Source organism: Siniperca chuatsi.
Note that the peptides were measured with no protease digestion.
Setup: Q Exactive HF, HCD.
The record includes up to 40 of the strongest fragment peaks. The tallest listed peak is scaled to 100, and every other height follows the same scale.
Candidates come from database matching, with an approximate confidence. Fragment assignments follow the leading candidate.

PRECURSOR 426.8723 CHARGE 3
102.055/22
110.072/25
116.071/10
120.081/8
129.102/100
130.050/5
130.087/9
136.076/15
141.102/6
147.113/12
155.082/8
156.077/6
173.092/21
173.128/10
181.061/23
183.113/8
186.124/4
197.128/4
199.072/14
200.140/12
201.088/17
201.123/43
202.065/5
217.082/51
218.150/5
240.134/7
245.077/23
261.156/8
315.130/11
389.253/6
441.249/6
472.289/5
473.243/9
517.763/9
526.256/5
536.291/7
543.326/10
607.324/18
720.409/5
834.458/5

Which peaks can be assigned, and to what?
147.113 [y(1) +K], 261.156 [y(3) +GG], 389.253 [y(4) +K], 536.291 [y(5) +M(+15.99)], 607.324 [y(6) +A], 720.409 [y(7) +L], 834.458 [y(8) +N], 517.763 [y(10)²⁺ +AE], 245.077 [b(2) +DE], 129.102 [y(1)-H2O], 130.087 [y(1)-NH3], 186.124 [y(2)-H2O], 472.289 [y(5)-CH4SO], 543.326 [y(6)-CH4SO], 473.243 [y(9)-H2O²⁺], 217.082 [a(2)], 315.130 [internal-AEN], 102.055 [imm E]

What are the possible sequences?
DEAENLAM(+15.99)KGGK - almost certain